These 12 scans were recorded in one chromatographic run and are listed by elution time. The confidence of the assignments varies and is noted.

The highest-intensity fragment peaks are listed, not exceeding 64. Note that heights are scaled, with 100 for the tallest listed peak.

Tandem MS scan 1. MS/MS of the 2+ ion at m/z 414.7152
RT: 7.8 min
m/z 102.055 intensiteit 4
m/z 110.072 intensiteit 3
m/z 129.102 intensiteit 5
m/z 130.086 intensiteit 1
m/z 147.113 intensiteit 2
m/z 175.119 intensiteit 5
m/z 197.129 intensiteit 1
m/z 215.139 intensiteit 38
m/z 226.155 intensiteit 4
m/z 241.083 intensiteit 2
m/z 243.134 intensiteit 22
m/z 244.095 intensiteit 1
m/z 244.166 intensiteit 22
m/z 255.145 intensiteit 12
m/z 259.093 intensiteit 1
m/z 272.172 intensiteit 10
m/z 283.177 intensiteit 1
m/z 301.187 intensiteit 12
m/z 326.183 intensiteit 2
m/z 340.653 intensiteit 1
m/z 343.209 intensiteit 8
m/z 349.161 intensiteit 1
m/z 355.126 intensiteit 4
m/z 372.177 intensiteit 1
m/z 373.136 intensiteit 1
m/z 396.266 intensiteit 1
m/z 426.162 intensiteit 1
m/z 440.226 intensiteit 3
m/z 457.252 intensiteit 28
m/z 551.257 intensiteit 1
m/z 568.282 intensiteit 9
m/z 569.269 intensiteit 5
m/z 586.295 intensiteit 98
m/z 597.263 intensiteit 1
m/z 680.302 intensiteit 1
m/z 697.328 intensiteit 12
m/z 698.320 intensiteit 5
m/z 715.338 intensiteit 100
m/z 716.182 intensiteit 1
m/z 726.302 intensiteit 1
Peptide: IEENAPR - 0.98
Elemental formula: C34H57N11O13; Order taken from the database: none
Peak labels:
102.055	immonium E
175.119	y1
215.139	a2
241.083	internal-EE-H2O
243.134	b2
244.095	internal-EN
255.145	y2-NH3
259.093	internal-EE
272.172	y2
326.183	y3-NH3
343.209	y3
355.126	internal-EEN-H2O
372.177	b3
373.136	internal-EEN
440.226	y4-NH3
457.252	y4
568.282	y5-H2O
569.269	y5-NH3
586.295	y5
697.328	y6-H2O
715.338	y6

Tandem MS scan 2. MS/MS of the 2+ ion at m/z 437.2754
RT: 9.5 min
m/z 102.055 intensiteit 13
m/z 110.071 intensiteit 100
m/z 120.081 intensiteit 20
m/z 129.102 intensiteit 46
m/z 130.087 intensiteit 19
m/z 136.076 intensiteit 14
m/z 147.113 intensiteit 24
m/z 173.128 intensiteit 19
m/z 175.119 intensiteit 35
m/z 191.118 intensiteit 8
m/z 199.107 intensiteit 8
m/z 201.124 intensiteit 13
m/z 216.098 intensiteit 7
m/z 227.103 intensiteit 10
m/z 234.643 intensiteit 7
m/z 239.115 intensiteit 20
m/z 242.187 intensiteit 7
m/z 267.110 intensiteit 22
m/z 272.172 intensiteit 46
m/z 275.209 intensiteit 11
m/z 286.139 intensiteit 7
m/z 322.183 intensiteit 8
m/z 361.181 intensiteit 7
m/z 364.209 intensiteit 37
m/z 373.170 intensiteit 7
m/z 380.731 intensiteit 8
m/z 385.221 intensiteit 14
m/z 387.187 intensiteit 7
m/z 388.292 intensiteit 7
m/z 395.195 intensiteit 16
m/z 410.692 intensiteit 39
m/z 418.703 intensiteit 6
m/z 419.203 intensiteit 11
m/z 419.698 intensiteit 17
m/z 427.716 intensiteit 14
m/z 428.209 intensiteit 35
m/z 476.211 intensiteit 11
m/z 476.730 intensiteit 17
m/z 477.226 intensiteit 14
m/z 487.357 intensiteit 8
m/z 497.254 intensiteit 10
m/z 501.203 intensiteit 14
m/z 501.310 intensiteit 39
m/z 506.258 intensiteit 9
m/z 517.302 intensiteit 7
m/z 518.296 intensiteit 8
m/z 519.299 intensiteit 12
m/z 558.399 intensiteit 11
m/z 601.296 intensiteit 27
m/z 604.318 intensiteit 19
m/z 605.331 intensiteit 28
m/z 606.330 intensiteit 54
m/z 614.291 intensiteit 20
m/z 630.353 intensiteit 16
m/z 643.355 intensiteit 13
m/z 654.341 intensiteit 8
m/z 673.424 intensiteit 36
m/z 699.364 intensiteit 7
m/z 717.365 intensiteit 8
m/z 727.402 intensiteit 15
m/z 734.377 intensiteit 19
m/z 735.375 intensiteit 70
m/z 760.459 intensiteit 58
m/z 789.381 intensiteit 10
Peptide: TGDLVIKK - 0.70; else anything else - 0.30
Peak labels:
129.102	y1-H2O
130.087	y1-NH3
147.113	y1
275.209	y2
387.187	b4
388.292	y3
487.357	y4

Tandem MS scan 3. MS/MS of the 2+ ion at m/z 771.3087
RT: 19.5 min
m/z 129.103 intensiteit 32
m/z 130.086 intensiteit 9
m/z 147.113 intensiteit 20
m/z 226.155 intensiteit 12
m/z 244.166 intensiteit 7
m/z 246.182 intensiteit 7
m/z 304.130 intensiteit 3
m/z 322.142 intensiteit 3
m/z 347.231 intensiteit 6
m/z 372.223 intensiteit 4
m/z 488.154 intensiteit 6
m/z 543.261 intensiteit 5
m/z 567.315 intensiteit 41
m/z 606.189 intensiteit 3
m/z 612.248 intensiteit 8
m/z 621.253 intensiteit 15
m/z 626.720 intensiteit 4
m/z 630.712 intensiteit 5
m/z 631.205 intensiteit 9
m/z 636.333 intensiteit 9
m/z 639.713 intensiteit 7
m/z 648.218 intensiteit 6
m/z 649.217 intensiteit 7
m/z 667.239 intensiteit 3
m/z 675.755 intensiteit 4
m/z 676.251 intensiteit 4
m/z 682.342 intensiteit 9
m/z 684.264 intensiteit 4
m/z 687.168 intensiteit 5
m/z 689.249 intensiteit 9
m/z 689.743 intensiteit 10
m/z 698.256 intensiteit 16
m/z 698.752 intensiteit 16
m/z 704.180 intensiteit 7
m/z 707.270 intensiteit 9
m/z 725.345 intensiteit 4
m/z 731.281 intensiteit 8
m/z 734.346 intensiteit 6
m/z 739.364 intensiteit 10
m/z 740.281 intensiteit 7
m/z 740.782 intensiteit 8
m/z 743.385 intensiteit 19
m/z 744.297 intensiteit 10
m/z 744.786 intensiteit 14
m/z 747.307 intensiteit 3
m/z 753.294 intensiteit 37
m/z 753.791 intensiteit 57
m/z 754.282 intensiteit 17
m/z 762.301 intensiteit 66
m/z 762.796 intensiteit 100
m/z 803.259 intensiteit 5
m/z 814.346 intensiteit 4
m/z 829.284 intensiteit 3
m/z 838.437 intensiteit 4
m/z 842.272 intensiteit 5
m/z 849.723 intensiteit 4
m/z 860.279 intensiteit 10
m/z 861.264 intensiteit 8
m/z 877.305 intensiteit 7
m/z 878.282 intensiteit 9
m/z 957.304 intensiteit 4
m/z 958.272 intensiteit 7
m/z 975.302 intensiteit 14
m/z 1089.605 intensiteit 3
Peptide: not identified

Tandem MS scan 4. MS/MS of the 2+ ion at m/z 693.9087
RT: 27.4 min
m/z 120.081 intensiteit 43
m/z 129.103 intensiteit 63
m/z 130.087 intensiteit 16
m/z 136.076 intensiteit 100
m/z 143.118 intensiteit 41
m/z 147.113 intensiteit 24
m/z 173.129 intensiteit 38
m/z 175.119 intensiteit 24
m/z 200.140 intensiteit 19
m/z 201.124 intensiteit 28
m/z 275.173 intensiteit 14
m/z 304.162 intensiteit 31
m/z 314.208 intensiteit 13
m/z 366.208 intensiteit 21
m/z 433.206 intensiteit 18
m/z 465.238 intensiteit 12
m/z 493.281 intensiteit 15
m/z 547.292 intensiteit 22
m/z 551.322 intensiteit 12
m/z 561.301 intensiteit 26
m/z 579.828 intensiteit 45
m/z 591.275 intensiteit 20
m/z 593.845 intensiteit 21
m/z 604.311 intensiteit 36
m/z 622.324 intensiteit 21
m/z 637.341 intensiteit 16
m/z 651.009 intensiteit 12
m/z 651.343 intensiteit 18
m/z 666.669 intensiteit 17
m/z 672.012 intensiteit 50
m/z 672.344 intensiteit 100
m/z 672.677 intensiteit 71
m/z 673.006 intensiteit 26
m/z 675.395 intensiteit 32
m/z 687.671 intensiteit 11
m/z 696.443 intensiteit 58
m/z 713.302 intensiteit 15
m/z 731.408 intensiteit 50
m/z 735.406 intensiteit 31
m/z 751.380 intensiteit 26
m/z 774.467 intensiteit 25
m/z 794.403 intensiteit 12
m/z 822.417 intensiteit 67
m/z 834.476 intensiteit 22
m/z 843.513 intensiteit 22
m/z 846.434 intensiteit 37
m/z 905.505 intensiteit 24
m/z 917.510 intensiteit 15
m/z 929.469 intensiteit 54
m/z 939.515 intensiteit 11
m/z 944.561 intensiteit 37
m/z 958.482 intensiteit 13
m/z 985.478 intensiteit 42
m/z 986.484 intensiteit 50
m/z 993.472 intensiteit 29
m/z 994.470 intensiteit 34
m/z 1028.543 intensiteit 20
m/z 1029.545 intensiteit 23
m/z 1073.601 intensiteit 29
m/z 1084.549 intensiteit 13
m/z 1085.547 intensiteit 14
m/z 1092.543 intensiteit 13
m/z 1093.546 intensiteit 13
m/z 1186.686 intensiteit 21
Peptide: SILETFPGKLGPK - 0.85; else anything else - 0.15
Elemental formula: C65H107N15O18; Order taken from the database: S1-I2, P7-P12
Peak labels:
120.081	immonium F
129.103	y1-H2O
130.087	y1-NH3
147.113	y1
173.129	a2
201.124	b2
314.208	b3
593.845	y11(2+)
696.443	y7
843.513	y8
944.561	y9
1073.601	y10
1186.686	y11

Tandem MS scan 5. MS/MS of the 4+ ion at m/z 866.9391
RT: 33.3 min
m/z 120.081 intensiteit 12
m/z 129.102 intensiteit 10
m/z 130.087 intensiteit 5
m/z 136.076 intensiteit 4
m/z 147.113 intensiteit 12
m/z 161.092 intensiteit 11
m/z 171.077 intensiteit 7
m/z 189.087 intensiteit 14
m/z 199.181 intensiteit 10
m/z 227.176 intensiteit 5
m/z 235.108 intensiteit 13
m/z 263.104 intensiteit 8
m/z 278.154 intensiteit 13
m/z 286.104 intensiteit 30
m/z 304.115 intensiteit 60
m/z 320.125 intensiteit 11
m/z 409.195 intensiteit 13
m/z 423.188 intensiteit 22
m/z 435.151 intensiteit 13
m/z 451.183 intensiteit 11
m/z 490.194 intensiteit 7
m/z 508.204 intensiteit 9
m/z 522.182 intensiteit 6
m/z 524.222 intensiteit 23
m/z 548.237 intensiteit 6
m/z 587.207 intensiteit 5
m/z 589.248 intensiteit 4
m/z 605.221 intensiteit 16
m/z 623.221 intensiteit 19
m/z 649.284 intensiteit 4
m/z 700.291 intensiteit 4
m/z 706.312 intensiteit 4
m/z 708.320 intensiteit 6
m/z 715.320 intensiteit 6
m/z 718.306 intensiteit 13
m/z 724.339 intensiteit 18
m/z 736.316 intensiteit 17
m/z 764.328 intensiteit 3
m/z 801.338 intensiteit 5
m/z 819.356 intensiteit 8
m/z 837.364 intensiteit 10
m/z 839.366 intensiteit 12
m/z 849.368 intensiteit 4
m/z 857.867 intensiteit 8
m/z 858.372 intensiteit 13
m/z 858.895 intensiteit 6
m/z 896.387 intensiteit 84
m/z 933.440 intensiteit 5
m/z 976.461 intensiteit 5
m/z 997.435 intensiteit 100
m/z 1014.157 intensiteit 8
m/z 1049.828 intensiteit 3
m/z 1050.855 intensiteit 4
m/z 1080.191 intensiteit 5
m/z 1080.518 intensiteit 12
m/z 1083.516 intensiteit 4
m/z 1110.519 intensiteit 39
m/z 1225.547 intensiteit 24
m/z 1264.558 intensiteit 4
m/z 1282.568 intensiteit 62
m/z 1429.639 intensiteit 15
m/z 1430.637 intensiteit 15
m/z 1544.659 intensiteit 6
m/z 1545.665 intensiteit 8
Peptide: unidentified
Part of the spectrum fits: TSDFGDLTGDTVDMMK [z=2] - y1 147.113, b2 189.087, y2 278.154, b3 304.115, y3 409.195, b4 451.183, b5 508.204, y4 524.222, y6 724.339, b7 736.316, b8 837.364, y7 839.366, y8 896.387, y9 997.435, y10 1110.519, y11 1225.547, y12 1282.568, y13 1429.639, y14 1544.659

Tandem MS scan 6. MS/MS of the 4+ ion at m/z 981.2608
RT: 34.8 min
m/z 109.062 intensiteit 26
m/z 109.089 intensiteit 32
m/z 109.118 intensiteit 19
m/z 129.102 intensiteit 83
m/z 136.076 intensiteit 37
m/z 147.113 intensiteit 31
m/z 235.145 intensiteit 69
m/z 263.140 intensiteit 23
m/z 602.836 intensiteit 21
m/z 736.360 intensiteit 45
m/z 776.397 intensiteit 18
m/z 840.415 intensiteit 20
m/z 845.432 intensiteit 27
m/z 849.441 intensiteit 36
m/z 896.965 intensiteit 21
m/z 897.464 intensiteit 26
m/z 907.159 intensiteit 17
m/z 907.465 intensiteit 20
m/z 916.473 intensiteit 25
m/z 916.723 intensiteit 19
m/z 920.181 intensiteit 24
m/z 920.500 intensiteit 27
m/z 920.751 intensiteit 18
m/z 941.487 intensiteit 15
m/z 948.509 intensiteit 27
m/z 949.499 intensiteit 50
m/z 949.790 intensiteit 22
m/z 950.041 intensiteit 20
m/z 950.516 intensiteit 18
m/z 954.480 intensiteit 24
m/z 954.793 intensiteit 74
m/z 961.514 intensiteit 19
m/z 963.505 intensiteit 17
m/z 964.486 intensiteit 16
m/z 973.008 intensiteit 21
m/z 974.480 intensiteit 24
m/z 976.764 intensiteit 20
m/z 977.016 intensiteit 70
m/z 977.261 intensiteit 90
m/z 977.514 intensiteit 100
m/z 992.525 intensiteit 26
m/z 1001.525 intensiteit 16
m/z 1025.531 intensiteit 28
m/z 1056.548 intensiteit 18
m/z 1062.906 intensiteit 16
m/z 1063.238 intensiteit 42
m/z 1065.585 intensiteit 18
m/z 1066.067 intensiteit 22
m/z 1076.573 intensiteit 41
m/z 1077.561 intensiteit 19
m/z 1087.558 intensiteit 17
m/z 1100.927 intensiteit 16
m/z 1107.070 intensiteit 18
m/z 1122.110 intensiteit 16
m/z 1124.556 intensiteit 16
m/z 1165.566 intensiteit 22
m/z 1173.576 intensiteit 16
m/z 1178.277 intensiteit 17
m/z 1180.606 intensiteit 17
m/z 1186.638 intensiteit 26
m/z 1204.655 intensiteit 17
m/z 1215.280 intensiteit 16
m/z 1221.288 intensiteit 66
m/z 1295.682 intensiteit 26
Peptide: none found

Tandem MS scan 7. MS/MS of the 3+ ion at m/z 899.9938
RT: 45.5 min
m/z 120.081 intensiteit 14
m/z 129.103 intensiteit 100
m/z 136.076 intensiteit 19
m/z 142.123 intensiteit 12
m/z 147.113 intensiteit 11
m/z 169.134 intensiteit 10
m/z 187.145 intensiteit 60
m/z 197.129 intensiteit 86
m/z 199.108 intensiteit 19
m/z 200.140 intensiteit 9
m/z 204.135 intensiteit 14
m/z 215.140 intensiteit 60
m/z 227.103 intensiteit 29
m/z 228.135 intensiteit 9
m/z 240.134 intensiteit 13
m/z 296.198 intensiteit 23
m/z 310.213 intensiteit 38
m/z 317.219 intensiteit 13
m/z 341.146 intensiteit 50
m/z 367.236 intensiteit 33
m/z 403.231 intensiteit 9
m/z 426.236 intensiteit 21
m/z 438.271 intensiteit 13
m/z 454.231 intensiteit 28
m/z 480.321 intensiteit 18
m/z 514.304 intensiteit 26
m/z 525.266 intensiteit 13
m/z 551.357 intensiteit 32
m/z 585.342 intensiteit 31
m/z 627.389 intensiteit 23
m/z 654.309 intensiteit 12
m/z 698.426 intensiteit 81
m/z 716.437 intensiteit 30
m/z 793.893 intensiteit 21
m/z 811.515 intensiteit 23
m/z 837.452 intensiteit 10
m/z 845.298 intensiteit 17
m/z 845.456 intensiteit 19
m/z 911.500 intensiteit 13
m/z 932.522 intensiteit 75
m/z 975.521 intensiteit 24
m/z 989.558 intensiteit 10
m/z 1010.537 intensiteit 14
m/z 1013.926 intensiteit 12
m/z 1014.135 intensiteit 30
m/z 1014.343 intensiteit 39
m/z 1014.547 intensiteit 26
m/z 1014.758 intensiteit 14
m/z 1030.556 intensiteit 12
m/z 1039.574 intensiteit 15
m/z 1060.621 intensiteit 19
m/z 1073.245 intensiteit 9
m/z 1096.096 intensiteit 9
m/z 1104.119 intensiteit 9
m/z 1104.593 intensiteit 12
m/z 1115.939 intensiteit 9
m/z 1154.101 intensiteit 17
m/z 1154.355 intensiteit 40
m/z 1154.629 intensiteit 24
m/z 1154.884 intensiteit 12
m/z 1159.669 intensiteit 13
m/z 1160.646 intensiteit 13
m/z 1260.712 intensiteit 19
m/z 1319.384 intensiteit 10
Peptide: none found

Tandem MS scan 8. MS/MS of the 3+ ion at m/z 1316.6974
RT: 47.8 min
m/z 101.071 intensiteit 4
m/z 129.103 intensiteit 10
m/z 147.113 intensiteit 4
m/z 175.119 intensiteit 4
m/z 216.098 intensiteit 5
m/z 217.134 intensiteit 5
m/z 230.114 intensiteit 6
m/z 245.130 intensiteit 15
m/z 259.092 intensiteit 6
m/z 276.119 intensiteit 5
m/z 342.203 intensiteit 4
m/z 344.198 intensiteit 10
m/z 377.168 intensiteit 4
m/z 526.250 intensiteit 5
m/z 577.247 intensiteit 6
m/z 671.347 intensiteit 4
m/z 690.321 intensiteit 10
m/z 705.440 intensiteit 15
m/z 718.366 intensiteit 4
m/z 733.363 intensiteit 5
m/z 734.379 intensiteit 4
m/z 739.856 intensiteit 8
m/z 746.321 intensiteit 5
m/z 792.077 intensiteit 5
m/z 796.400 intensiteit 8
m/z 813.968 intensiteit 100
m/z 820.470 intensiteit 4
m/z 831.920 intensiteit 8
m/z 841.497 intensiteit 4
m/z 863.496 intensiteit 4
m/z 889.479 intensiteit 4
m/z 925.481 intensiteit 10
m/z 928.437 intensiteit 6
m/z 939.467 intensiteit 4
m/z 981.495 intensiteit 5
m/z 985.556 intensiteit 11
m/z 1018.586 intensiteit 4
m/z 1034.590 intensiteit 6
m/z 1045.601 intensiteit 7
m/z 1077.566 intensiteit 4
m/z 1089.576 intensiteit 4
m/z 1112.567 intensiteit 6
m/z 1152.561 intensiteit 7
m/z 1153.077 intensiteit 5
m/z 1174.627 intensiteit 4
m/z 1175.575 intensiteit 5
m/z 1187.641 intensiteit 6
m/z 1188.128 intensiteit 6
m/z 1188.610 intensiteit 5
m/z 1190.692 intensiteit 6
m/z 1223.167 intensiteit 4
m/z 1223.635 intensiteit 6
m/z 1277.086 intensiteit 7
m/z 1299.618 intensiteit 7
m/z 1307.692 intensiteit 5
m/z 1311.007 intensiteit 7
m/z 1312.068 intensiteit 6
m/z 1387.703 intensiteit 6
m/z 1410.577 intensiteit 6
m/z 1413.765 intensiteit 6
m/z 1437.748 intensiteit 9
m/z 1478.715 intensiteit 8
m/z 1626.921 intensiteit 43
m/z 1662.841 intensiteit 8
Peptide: DGTETELKYDNLVLATGGTPFVPPIEGVTLDGVFKVR - 0.45; else DGTETEIKYDNLVLATGGTPFVPPIEGVTLDGVFKVR - 0.45
Leucine and isoleucine cannot be told apart here.
Peak labels under the best match:
175.119	y1
216.098	internal-TGG
217.134	internal-PF-CO
230.114	internal-ATG
245.130	internal-PF
344.198	internal-PFV
690.321	b12(2+)
705.440	y6
739.856	b13(2+)
746.321	b7
796.400	b14(2+)
813.968	y15(2+)
820.470	y7
831.920	b15(2+)
863.496	y16(2+)
939.467	b18(2+)
985.556	y18(2+)
1034.590	y9
1152.561	b22-H2O(2+)
1153.077	b22-NH3(2+)
1190.692	y11
1311.007	precursor-NH3(3+)
1478.715	b13
1626.921	y15
1662.841	b15
Probably mixed in: VEIFKSEVIEFGKAAEAPVEEAAAEEVVEEAAAETQE [z=3] - y2 276.119, b3 342.203, y3 377.168, y5 577.247, b9 1045.601

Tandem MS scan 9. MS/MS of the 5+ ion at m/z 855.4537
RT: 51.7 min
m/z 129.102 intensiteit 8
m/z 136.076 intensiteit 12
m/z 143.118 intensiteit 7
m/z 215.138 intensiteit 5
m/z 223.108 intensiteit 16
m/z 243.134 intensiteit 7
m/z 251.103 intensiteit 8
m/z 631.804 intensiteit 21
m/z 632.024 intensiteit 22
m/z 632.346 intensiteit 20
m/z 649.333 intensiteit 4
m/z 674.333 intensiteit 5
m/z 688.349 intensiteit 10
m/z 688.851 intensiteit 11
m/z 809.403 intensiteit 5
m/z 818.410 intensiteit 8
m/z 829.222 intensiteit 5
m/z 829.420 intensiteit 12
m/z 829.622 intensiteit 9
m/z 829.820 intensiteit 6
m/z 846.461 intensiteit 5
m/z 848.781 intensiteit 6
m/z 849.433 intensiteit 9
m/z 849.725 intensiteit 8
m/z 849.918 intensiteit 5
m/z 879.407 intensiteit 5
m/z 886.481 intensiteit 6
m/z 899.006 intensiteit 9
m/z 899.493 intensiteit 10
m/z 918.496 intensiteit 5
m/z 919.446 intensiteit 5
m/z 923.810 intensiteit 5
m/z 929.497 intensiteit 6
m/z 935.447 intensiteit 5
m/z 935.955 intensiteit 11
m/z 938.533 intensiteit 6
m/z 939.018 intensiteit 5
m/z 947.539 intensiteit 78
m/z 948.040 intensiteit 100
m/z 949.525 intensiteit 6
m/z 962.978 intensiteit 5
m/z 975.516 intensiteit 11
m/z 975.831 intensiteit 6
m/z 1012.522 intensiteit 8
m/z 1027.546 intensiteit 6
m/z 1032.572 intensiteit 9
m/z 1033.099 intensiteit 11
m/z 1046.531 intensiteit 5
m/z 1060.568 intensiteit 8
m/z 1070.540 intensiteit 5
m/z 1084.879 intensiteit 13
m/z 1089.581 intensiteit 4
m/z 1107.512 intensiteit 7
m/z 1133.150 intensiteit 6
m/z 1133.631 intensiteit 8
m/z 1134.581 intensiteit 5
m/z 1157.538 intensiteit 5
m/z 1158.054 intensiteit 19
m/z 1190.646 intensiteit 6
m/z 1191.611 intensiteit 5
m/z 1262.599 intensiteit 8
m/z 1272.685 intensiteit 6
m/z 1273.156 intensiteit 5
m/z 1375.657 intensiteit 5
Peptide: not identified

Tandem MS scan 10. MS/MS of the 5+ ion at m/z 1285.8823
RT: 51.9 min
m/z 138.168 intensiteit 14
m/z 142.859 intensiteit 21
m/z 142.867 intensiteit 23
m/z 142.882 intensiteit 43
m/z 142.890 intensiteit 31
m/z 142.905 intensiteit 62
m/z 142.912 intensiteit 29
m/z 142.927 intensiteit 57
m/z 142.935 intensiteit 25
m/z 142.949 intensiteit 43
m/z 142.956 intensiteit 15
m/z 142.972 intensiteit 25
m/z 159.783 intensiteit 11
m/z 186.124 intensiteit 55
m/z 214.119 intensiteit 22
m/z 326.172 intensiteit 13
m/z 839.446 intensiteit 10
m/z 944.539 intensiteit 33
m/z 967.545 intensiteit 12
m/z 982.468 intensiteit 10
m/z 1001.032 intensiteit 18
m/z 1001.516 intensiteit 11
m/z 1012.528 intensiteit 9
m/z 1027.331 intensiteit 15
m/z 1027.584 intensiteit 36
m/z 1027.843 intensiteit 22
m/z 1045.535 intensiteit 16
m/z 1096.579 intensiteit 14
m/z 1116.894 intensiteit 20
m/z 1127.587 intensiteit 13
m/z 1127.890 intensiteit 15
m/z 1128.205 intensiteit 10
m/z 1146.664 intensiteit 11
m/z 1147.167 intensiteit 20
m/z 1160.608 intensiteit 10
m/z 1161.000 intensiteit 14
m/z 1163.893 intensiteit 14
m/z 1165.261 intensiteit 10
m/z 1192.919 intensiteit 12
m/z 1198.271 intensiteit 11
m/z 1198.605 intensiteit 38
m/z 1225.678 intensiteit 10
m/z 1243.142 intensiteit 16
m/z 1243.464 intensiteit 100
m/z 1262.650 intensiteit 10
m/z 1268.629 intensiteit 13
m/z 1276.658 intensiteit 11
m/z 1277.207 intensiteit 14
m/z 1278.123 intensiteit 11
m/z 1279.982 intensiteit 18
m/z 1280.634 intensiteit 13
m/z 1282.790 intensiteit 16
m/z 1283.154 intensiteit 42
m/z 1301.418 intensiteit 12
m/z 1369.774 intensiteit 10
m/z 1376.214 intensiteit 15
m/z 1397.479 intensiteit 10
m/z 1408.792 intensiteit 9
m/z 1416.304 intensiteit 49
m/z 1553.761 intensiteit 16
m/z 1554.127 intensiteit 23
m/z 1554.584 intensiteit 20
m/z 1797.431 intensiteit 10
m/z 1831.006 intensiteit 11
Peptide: unassigned

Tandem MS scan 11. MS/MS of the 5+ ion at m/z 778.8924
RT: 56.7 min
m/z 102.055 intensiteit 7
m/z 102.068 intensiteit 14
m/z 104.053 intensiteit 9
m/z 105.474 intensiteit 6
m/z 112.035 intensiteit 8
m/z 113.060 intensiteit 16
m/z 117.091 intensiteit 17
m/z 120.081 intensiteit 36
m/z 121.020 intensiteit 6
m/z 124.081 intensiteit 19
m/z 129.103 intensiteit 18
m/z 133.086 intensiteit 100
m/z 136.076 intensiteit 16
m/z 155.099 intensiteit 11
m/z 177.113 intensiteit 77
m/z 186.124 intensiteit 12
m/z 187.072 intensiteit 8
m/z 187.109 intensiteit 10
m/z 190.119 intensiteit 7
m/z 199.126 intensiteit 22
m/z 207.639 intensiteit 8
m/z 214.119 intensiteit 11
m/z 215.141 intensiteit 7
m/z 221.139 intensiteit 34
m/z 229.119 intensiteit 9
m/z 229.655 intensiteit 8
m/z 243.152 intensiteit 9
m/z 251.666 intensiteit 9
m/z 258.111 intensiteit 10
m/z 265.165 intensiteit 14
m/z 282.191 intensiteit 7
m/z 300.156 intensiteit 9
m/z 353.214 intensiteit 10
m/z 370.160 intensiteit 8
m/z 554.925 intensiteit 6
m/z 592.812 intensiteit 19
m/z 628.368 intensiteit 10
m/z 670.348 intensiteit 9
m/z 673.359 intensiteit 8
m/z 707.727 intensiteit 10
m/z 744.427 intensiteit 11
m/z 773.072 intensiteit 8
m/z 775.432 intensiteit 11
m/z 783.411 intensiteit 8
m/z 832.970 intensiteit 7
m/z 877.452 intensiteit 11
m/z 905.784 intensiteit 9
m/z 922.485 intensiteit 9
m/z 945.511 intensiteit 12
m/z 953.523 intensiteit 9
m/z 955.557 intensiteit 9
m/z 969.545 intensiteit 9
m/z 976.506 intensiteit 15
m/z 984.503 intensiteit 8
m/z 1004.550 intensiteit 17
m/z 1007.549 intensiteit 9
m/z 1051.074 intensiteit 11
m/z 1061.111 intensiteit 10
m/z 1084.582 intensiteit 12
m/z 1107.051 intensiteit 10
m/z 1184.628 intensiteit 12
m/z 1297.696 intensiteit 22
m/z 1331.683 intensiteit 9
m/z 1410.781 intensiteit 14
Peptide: unknown

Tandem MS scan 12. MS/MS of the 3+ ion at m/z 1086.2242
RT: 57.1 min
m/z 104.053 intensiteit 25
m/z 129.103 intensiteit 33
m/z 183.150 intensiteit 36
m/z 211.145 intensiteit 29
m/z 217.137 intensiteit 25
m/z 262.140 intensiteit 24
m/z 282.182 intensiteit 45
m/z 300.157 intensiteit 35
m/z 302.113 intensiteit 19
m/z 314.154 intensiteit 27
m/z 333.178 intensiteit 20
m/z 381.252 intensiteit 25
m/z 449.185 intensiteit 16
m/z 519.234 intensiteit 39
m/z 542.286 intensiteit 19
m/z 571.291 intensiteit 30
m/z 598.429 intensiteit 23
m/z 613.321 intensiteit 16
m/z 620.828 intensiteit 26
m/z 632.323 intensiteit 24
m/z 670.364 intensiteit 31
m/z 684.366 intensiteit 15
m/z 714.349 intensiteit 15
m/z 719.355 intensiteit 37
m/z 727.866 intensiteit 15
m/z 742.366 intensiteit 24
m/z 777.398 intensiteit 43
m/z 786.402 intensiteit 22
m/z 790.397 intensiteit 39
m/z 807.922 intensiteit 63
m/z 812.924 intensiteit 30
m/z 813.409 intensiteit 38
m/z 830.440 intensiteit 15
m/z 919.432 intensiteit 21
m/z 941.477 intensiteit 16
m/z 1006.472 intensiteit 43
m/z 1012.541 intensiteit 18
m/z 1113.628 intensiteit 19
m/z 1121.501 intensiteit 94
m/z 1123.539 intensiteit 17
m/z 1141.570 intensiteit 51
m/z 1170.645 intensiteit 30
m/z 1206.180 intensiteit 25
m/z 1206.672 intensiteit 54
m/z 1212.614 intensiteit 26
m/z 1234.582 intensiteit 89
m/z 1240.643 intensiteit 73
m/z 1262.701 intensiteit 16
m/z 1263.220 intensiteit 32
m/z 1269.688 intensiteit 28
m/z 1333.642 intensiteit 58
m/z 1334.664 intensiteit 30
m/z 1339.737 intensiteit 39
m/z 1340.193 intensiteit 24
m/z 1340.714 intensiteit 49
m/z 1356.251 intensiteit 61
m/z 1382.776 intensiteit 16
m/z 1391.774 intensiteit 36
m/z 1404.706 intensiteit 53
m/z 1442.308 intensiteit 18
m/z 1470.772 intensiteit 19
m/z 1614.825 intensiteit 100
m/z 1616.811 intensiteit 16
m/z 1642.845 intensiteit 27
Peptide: LADIEAEAKEAVVMTAPIAVLDSEASLDAADK - 0.98
Elemental formula: C140H234N34O52S; Order taken from the database: L1-D3, I4-E5, E10-A11, P17-I18, D28-A29, D31-K32
Peak labels:
104.053	immonium M
129.103	y1-H2O
183.150	internal-PI-CO
211.145	internal-PI
262.140	y2
282.182	internal-API
300.157	b3
333.178	y3
381.252	internal-PIAV
519.234	y5
542.286	b5
571.291	b11(2+)
613.321	b6
620.828	b12(2+)
632.323	y6
670.364	b13(2+)
719.355	y7
742.366	b7
777.398	b15-H2O(2+)
786.402	b15(2+)
790.397	y8
807.922	y16(2+)
812.924	b16-H2O(2+)
813.409	b8
919.432	y9
941.477	b9
1006.472	y10
1121.501	y11
1141.570	b11
1234.582	y12
1240.643	b12
1333.642	y13
1339.737	b13
1404.706	y14
1470.772	b14
1614.825	y16
1642.845	b16

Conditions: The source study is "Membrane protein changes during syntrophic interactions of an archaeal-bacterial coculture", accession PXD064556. The study covers Nitratidesulfovibrio vulgaris str. Hildenborough and Methanococcus maripaludis S2. The peptides come from proteins digested with trypsin. Instrument used: Orbitrap Exploris 480. Fragmentation used: HCD.